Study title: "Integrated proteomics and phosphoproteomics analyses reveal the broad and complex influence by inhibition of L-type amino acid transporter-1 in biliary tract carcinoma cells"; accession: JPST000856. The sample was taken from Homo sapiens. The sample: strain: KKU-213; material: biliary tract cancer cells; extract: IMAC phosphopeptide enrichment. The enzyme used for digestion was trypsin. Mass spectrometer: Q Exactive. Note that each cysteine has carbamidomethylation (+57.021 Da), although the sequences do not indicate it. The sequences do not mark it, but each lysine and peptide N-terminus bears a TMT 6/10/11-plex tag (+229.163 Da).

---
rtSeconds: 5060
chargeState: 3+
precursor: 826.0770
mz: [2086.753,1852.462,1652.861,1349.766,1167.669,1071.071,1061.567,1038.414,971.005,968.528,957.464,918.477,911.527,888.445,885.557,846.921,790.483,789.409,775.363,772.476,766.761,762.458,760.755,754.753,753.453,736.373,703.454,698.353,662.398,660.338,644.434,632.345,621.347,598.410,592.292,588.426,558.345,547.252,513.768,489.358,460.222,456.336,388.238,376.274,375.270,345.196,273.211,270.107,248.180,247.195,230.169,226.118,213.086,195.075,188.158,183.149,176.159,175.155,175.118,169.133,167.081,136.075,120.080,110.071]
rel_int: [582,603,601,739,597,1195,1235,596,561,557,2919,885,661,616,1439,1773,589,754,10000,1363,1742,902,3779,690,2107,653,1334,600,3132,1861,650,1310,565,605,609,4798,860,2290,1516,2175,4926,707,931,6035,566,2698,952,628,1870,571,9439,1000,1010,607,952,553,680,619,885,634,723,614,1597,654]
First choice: DDSLDLS(+79.97)PQGRLS(+79.97)DVLK
Reliability: near certain
PTMs: phosphorylation on S7 and phosphorylation on S13
Formula: C94[13C]8H174N24[15N]2O40P2
Calculated mass: 2475.2065 Da
Precursor error: +1.1 ppm
Matched intensity: 58%
Bond coverage: 10 of 16
From protein: E3 ubiquitin-protein ligase TRIP12 (TRIP12, Q14669)
Residues the ladder does not order: S7-S13
Peak annotations: 376.274 y1; 489.358 y2; 588.426 y3; 703.454 y4; 345.196 b1; 460.222 b2; 547.252 b3; 660.338 b4; 775.363 b5; 888.445 b6; 772.476 y5-H3PO4; 885.557 y6-H3PO4; 662.398 y10-H3PO4^2+; 957.464 b7-H3PO4; 698.353 b11-H3PO4^2+; 632.345 a4; 226.118 int. PQ; 230.169 cleaved tag